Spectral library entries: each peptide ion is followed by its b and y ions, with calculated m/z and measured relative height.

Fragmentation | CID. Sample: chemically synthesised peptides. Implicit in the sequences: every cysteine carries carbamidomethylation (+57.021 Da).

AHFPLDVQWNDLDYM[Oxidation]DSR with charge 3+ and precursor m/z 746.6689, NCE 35
(262.151, 140) [y2]
(341.171, 30) [b6++]
(344.142, 50) [y5++]
(356.172, 120) [b3]
(377.178, 150) [y3]
(390.706, 150) [b7++]
(401.655, 30) [y6++]
(453.224, 20) [b4]
(454.735, 140) [b8++]
(458.197, 140) [y7++]
(515.711, 30) [y8++]
(524.213, 280) [y4]
(547.775, 360) [b9++]
(566.309, 120) [b5]
(572.732, 120) [y9++]
(604.796, 180) [b10++]
(662.309, 589) [b11++]
(665.772, 709) [y10++]
(681.336, 260) [b6]
(687.277, 509) [y5]
(718.852, 979) [b12++]
(729.801, 480) [y11++]
(776.365, 430) [b13++]
(779.336, 110) [y12++]
(780.404, 490) [b7]
(802.304, 999) [y6]
(836.849, 50) [y13++]
(857.897, 200) [b14++]
(893.391, 30) [y14++]
(908.462, 699) [b8]
(915.388, 350) [y7]
(931.414, 160) [b15++]
(941.917, 60) [y15++]
(988.928, 250) [b16++]
(1015.452, 80) [y16++]
(1030.415, 380) [y8]
(1032.444, 180) [b17++]
(1094.542, 150) [b9]
(1144.458, 340) [y9]
(1208.585, 40) [b10]
(1323.612, 50) [b11]
(1330.537, 150) [y10]

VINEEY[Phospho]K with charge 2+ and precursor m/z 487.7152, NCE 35
(147.113, 20) [y1]
(213.160, 190) [b2]
(327.203, 50) [b3]
(381.639, 50) [y5++]
(390.142, 80) [y2]
(438.181, 100) [y6++]
(456.245, 150) [b4]
(519.185, 70) [y3]
(585.288, 40) [b5]
(648.228, 60) [y4]
(762.271, 999) [y5]
(828.318, 30) [b6]
(875.355, 90) [y6]

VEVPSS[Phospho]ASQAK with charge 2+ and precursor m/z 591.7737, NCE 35
(218.150, 10) [y2]
(229.118, 390) [b2]
(328.187, 270) [b3]
(346.208, 10) [y3]
(428.184, 170) [y8++]
(433.241, 70) [y4]
(477.718, 270) [y9++]
(504.278, 20) [y5]
(542.240, 999) [y10++]
(671.276, 10) [y6]
(758.308, 40) [y7]
(837.339, 30) [b8]
(855.361, 859) [y8]
(954.429, 150) [y9]
(965.398, 10) [b9]
(1036.435, 10) [b10]

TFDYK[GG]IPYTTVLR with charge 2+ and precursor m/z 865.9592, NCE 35
(364.150, 60) [b3]
(387.271, 10) [y3]
(488.319, 30) [y4]
(527.214, 30) [b4]
(589.367, 40) [y5]
(602.856, 20) [y9++]
(684.388, 70) [y10++]
(741.901, 70) [y11++]
(752.430, 40) [y6]
(769.352, 160) [b5]
(849.483, 999) [y7]
(882.436, 270) [b6]
(962.567, 330) [y8]
(1142.552, 20) [b8]
(1204.705, 80) [y9]
(1243.599, 10) [b9]
(1367.768, 10) [y10]

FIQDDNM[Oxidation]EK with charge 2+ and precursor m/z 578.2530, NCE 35
(261.160, 240) [b2]
(276.155, 20) [y2]
(389.218, 140) [b3]
(423.191, 20) [y3]
(448.177, 380) [y7++]
(504.245, 120) [b4]
(537.234, 90) [y4]
(619.272, 50) [b5]
(652.261, 100) [y5]
(767.288, 500) [y6]
(880.351, 20) [b7]
(895.346, 999) [y7]
(1008.430, 20) [y8]
(1009.393, 40) [b8]

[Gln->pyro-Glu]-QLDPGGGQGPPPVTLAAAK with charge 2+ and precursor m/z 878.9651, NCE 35
(289.187, 10) [y3]
(340.150, 10) [b3]
(360.224, 20) [y4]
(473.308, 20) [y5]
(494.225, 30) [b5]
(551.246, 50) [b6]
(574.356, 90) [y6]
(575.335, 30) [y12++]
(603.846, 20) [y13++]
(608.267, 40) [b7]
(632.356, 20) [y14++]
(660.867, 10) [y15++]
(673.424, 50) [y7]
(709.394, 999) [y16++]
(736.326, 60) [b8]
(766.907, 200) [y17++]
(770.477, 20) [y8]
(793.348, 220) [b9]
(823.449, 30) [y18++]
(867.530, 20) [y9]
(890.400, 10) [b10]
(964.583, 280) [y10]
(1021.604, 290) [y11]
(1084.506, 40) [b12]
(1149.663, 20) [y12]
(1183.574, 90) [b13]
(1206.684, 30) [y13]
(1263.706, 10) [y14]
(1284.622, 10) [b14]
(1397.706, 10) [b15]
(1468.743, 30) [b16]
(1539.780, 30) [b17]
(1610.817, 40) [b18]

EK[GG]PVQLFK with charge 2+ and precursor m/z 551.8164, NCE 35
(284.658, 20) [b4++]
(294.181, 120) [y2]
(366.226, 20) [y6++]
(372.188, 270) [b2]
(405.229, 40) [b6++]
(407.265, 110) [y3]
(469.241, 30) [b3]
(478.764, 40) [b7++]
(487.295, 140) [y7++]
(535.324, 260) [y4]
(568.309, 20) [b4]
(634.392, 30) [y5]
(696.367, 120) [b5]
(731.445, 999) [y6]
(809.452, 10) [b6]
(956.520, 60) [b7]
(973.583, 30) [y7]

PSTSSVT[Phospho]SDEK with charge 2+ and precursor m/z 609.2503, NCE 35
(185.092, 30) [b2]
(276.155, 110) [y2]
(286.140, 60) [b3]
(330.118, 10) [y5++]
(373.172, 30) [b4]
(379.652, 20) [y6++]
(391.182, 40) [y3]
(423.168, 10) [y7++]
(460.204, 70) [b5]
(466.684, 80) [y8++]
(478.214, 120) [y4]
(517.208, 20) [y9++]
(559.272, 110) [b6]
(560.724, 999) [y10++]
(659.228, 70) [y5]
(740.286, 10) [b7]
(758.297, 40) [y6]
(827.318, 20) [b8]
(845.329, 100) [y7]
(932.361, 80) [y8]
(942.345, 110) [b9]
(1033.409, 90) [y9]
(1071.388, 20) [b10]
(1120.441, 30) [y10]

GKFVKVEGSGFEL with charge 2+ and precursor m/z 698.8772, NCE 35
(261.145, 50) [y2]
(330.216, 10) [b6++]
(333.192, 100) [b3]
(394.737, 30) [b7++]
(408.213, 30) [y3]
(423.248, 30) [b8++]
(432.261, 420) [b4]
(465.234, 40) [y4]
(466.764, 70) [b9++]
(483.251, 20) [y9++]
(495.274, 30) [b10++]
(532.785, 50) [y10++]
(552.266, 200) [y5]
(560.355, 230) [b5]
(568.809, 200) [b11++]
(606.319, 90) [y11++]
(609.288, 410) [y6]
(633.330, 999) [b12++]
(659.424, 400) [b6]
(670.366, 180) [y12++]
(738.330, 210) [y7]
(788.466, 509) [b7]
(837.399, 250) [y8]
(845.488, 160) [b8]
(932.520, 220) [b9]
(965.494, 440) [y9]
(989.541, 110) [b10]
(1064.562, 300) [y10]
(1136.610, 450) [b11]
(1211.631, 519) [y11]
(1265.652, 20) [b12]

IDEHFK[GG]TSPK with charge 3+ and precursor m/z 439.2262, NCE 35
(229.118, 50) [b2]
(244.166, 10) [y2]
(411.229, 40) [y6++]
(479.759, 60) [y7++]
(544.280, 330) [y8++]
(601.794, 999) [y9++]
(821.452, 10) [y6]